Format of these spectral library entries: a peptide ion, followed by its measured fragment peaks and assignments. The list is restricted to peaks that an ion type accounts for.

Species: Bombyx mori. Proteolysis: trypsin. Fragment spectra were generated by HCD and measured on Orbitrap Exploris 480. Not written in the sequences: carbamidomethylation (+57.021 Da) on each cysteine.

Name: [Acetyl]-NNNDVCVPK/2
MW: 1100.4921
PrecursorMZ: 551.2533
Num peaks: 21
129.067 15 a1
129.103 29 y1-H2O
130.087 16 y1-NH3
133.044 7 imm C(cam)
147.114 33 y1
157.062 4 b1
226.157 14 y2-H2O
232.113 4 int(VC-CO)
244.167 100 y2
253.095 10 b2-H2O
254.078 9 b2-NH3
260.108 5 int(VC)
329.148 5 int(NDV)
343.237 12 y3
375.134 7 int(DVC)
483.149 5 b4-NH3
489.178 5 int(NDVC)
503.268 22 y4
602.339 15 y5
717.366 15 y6
831.410 12 y7
Match confidence: probable, 90%